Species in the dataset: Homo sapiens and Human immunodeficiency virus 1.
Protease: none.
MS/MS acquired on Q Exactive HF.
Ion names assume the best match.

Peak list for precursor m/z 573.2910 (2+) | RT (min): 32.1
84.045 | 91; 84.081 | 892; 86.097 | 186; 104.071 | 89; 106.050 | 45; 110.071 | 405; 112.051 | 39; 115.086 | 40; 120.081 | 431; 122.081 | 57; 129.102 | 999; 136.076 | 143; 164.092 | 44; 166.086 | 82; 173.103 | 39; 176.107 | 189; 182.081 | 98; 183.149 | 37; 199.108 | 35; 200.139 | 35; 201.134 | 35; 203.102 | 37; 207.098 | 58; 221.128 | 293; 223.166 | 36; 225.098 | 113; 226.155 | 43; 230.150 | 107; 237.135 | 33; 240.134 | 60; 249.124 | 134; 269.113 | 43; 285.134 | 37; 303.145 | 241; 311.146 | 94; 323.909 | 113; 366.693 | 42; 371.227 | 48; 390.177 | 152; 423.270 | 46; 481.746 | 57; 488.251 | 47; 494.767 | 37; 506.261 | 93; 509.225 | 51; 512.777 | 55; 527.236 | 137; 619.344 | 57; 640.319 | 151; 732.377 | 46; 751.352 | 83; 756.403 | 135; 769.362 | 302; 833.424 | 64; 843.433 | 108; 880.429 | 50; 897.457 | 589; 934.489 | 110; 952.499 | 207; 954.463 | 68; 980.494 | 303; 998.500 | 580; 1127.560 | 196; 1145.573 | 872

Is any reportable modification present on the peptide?
Modifications to report: none.

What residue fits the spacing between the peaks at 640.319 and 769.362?
Taking the difference yields 129.043, in agreement with glutamate (E), residue mass 129.043.

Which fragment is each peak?
166.09 = y1, 303.15 = y2, 390.18 = y3, 527.24 = y4, 640.32 = y5, 769.36 = y6, 897.46 = y7, 998.50 = y8, 249.12 = b2, 506.26 = b4, 619.34 = b5, 756.40 = b6, 843.43 = b7, 980.49 = b8, 285.13 = y2-H2O, 509.23 = y4-H2O, 751.35 = y6-H2O, 880.43 = y7-NH3, 488.25 = b4-H2O, 481.75 = b8-H2O(2+), 221.13 = a2, 952.50 = a8, 1145.57 = prec, 225.10 = int(HS), 230.15 = int(TK), 371.23 = int(KEL), 84.05 = imm(E-H2O), 84.08 = imm(K-NH3), 86.10 = imm(L/I), 110.07 = imm(H), 120.08 = imm(F)

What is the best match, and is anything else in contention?
FTKELHSHF
Confidence: confident, 99%

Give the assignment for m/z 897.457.
m/z 897.457 = y7; the last 7 residues (KELHSHF), charge 1+.

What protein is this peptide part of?
Tafazzin (TAFAZZIN, Q16635, Homo sapiens), residues 104 to 112.